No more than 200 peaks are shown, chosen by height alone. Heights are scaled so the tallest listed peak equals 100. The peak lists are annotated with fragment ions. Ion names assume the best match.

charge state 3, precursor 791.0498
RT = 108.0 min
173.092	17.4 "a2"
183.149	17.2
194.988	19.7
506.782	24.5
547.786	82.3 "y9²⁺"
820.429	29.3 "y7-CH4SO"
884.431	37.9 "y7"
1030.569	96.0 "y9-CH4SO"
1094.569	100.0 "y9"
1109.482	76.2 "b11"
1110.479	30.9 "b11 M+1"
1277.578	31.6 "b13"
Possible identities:
  AEQGSHVVDEGPAPITYM(ox)NALR, 60%

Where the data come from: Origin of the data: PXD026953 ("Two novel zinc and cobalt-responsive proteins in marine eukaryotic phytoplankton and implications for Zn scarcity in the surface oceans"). Sample details: organism: Thalassiosira pseudonana; strain: CCMP1335; material: whole cells; treatment: zinc added (no cobalt); time: log phase; medium: EDTA-buffered trace metal seawater medium. Enzyme: trypsin. Acquisition instrument: Q Exactive.